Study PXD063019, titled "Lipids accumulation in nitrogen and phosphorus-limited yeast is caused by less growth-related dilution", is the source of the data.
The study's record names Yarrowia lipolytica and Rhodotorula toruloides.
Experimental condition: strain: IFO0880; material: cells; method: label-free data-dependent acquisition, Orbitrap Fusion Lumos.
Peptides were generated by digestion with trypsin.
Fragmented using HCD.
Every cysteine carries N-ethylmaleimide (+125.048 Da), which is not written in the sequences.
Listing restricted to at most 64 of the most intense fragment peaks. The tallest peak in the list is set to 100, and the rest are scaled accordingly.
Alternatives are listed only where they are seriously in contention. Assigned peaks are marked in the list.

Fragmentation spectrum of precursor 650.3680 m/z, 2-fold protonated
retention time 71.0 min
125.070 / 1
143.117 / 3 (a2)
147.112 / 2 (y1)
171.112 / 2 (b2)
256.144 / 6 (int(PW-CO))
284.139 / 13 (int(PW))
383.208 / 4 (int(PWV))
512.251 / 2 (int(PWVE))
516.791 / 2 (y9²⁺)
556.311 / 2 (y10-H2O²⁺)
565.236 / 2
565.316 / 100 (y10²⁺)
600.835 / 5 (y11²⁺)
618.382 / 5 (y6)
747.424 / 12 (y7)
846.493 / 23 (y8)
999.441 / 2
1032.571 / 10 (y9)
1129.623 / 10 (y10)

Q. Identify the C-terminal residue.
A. K, lysine.

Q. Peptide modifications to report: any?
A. Negative.

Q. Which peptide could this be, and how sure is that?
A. VAPWVEGTSLLK - 0.99

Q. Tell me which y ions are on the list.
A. y1, y6, y7, y8, y9, y10 and y11.

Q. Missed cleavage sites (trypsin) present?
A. No, none.

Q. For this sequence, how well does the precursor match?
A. The calculated value is m/z 650.3690, and the resulting error is -1.5 ppm.

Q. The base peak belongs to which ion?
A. That peak, m/z 565.316, is y10²⁺: the last 10 residues (PWVEGTSLLK), charge 2+.